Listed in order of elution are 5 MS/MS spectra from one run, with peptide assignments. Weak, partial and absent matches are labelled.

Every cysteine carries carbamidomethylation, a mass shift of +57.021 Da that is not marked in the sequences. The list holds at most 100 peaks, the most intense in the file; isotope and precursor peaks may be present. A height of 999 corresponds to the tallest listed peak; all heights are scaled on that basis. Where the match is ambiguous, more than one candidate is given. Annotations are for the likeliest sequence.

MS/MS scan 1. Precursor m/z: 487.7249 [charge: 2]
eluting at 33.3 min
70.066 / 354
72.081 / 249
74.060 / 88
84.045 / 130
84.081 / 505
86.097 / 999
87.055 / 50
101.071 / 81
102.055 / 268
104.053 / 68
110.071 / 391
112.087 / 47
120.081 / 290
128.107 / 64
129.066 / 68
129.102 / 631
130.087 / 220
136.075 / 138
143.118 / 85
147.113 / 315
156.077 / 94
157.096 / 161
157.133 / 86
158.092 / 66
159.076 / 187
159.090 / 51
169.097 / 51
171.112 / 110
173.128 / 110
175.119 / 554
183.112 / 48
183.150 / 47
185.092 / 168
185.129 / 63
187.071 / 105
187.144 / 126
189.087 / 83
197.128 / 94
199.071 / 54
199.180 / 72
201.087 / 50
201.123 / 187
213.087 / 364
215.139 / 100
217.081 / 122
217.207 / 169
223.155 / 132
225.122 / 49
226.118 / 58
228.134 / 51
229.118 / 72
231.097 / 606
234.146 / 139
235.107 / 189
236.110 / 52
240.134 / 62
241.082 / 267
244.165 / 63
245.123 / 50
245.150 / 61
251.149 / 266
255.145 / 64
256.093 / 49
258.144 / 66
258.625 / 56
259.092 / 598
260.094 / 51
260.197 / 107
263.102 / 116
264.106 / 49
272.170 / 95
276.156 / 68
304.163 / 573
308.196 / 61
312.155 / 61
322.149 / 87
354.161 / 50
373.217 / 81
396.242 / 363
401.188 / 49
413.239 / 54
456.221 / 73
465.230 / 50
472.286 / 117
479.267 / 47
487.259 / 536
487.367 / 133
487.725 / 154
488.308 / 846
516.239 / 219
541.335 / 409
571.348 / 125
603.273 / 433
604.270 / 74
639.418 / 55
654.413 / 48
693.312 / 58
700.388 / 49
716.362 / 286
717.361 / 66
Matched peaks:
y1: 175.119
y2: 304.163
y4: 516.239
y4^2: 258.625
y5: 603.273
y6: 716.362
b2: 259.092
y1-17: 158.092
b2-18: 241.082
b3-18: 354.161
a1: 102.055
a2: 231.097
p^2: 487.725
imm. P: 70.066
imm. E-18: 84.045
imm. L/I: 86.097
imm. R-17: 112.087
b2 isotope: 260.094
y6 isotope: 717.361
Likeliest peptide: [Acetyl]-SEISPDER
How sure: good, 85%
Alternatives: other, speculative, 15%
Modified residues: acetylation on the N-terminus
Precursor mass error: -0.0 ppm
Matched intensity: 34%
Backbone bonds with an ion: 5 of 7
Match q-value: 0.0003
Precursor neutral mass: 973.435 Da

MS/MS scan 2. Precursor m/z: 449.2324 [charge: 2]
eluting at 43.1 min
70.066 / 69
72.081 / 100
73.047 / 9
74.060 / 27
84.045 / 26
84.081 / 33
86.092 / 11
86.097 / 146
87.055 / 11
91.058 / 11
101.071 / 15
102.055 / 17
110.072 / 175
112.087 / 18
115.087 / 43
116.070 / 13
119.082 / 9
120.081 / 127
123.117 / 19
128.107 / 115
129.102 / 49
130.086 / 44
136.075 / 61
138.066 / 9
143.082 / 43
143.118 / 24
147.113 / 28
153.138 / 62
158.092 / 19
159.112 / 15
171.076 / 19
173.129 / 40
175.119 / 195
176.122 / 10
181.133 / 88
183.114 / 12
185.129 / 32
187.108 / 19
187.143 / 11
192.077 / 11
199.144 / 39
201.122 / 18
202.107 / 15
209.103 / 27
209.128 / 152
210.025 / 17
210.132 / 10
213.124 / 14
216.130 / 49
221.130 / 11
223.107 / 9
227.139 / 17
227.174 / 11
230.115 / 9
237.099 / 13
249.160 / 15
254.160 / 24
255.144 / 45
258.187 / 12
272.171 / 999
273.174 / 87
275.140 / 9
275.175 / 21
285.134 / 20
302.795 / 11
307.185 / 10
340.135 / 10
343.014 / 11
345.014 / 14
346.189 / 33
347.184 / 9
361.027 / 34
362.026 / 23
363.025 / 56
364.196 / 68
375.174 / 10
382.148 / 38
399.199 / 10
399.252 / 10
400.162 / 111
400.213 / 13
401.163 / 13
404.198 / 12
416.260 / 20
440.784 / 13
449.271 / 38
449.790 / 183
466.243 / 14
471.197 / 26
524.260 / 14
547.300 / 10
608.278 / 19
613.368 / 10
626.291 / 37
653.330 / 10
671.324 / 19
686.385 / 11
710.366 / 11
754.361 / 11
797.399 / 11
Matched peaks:
y1: 175.119
y2: 272.171
y5: 671.324
b2: 227.139
b3: 364.196
b5: 626.291
y1-17: 158.092
y2-18: 254.160
y2-17: 255.144
b2-18: 209.128
b3-18: 346.189
b5-18: 608.278
a1: 128.107
a2: 199.144
internal-AH: 209.103
internal-HF: 285.134
internal-HFD: 400.162
internal-AHFD: 471.197
imm. P: 70.066
imm. L/I: 86.097
imm. H: 110.072
imm. R-17: 112.087
imm. F: 120.081
y1 isotope: 176.122
b2-18 isotope: 210.132
y2 isotope: 273.174
internal-HFD isotope: 401.163
Likeliest peptide: [Acetyl]-LAHFDPR
How sure: fair, 75%
Alternatives: other, speculative, 25%
Precursor neutral mass: 896.450 Da

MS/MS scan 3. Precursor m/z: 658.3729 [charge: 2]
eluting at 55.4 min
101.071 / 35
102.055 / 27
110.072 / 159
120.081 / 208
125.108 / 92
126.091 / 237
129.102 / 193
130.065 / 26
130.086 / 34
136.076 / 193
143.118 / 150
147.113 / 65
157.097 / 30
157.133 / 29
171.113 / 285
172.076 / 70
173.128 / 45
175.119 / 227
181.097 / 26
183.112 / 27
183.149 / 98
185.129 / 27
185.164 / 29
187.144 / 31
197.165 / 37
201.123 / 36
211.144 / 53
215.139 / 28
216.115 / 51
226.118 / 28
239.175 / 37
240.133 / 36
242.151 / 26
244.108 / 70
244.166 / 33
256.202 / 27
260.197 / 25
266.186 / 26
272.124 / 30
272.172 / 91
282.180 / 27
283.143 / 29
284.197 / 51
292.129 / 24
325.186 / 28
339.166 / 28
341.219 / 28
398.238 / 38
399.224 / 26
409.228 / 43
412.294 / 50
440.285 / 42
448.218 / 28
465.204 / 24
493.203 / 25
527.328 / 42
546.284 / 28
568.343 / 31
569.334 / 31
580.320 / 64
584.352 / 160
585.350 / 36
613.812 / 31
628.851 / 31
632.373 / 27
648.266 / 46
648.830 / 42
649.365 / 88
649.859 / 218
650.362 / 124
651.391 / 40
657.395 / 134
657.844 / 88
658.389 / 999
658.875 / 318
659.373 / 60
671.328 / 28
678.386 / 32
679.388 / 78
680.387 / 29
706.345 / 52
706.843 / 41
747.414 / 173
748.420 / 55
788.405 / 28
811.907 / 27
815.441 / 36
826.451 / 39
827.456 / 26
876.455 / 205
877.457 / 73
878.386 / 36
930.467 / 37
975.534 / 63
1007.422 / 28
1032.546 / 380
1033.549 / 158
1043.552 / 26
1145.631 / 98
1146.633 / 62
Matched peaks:
y1: 175.119
y5: 527.328
y6: 584.352
y7: 747.414
y8: 876.455
y9: 975.534
y10: 1032.546
y11: 1145.631
b1: 171.113
b2: 284.197
b3: 341.219
b4: 440.285
b5: 569.334
b2-18: 266.186
a1: 143.118
a2: 256.202
a4: 412.294
p-18^2: 649.365
p-17^2: 649.859
internal-GV-28: 129.102
internal-GV: 157.097
internal-AI-28: 157.133
internal-AI: 185.129
internal-GPA: 226.118
internal-PAA: 240.133
internal-LGVE: 399.224
imm. E: 102.055
imm. Y: 136.076
y6 isotope: 585.350
p-17^2 isotope: 650.362
y7 isotope: 748.420
y8 isotope: 877.457
y10 isotope: 1033.549
y11 isotope: 1146.633
Likeliest peptide: [Acetyl]-KLGVEYGPAAIR
How sure: good, 85%
Alternatives: other, speculative, 15%
Modified residues: acetylation on the N-terminus
Precursor mass error: +1.3 ppm
Matched intensity: 43%
Backbone bonds with an ion: 8 of 11
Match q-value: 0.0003
Precursor neutral mass: 1314.731 Da

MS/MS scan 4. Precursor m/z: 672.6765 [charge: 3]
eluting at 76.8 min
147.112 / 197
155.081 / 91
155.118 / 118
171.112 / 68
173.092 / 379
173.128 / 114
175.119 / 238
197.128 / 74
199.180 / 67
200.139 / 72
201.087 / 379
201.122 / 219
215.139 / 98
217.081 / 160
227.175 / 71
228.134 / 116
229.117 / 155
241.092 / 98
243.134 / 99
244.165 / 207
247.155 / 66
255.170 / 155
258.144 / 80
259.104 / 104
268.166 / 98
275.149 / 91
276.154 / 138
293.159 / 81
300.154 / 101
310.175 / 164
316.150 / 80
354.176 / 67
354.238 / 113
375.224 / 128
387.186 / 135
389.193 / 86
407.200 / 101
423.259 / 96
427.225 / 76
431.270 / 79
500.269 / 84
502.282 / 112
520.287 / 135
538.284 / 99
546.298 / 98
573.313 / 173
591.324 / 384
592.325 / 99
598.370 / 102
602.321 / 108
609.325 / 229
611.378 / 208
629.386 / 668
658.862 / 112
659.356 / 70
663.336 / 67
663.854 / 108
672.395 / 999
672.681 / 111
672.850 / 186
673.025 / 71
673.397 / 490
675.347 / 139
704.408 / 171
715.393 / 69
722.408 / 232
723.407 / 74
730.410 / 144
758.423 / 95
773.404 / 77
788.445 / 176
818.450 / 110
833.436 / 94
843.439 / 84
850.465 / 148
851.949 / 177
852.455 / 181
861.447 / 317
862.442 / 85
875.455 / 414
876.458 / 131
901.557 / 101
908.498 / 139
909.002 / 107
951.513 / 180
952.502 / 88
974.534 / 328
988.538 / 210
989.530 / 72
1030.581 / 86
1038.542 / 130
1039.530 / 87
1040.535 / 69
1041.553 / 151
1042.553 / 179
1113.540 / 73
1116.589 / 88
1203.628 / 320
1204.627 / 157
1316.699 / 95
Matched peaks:
y1: 147.112
y2: 310.175
y3: 423.259
y4: 538.284
y5: 609.325
y6: 722.408
y7: 850.465
y8: 951.513
y9: 1038.542
b2: 293.159
b3: 407.200
b4: 520.287
b5: 591.324
b6: 704.408
b7: 818.450
y7-17: 833.436
b2-18: 275.149
b3-18: 389.193
b5-18: 573.313
p^3: 672.681
internal-LAD: 300.154
b5 isotope: 592.325
y6 isotope: 723.407
Likeliest peptide: [Acetyl]-IHNLALNCSTQLADLYK
How sure: good, 85%
Alternatives: other, speculative, 15%
Modified residues: acetylation on the N-terminus
Precursor mass error: -3.4 ppm
Matched intensity: 21%
Backbone bonds with an ion: 15 of 16
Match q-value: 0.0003
Precursor neutral mass: 2015.008 Da

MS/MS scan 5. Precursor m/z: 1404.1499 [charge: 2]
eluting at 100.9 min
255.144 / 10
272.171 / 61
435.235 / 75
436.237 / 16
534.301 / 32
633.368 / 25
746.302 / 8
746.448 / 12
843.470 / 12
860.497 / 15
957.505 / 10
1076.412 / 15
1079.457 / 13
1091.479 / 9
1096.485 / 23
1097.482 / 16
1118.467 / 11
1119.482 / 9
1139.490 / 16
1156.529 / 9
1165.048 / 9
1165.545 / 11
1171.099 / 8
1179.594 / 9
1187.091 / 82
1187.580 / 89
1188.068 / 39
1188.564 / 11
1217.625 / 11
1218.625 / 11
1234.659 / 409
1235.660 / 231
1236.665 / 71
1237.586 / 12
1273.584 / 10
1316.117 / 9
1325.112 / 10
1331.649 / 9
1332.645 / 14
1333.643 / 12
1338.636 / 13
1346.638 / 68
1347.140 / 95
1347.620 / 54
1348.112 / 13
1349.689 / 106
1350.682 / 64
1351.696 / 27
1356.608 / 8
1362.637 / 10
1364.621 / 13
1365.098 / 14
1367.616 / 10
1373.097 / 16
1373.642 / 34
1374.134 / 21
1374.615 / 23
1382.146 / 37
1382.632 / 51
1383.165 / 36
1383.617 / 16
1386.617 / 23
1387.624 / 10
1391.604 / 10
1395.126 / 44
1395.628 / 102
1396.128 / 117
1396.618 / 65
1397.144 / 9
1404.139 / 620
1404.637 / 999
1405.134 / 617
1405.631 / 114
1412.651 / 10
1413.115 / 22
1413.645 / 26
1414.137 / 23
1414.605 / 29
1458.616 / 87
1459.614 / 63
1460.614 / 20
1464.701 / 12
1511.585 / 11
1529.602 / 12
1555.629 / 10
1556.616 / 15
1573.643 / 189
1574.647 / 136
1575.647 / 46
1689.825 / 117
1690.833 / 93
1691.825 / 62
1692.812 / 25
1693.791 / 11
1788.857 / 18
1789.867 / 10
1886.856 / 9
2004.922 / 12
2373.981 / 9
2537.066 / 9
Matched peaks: none
Likeliest peptide: unknown
Precursor neutral mass: 2806.285 Da

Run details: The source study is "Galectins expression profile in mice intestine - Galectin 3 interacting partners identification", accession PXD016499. The origin of the sample is Mus musculus. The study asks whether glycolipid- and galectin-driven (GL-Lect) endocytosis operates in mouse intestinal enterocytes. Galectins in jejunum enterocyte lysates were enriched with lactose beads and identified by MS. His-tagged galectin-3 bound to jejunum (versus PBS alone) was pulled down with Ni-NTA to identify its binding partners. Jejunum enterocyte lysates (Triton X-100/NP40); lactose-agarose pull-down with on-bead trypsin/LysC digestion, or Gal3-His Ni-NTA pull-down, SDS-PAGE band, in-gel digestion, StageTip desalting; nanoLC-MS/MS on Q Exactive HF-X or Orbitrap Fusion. Experimental condition: strain: C57BL/6; material: jejunum enterocytes. Protease: trypsin. Fragmentation type: HCD.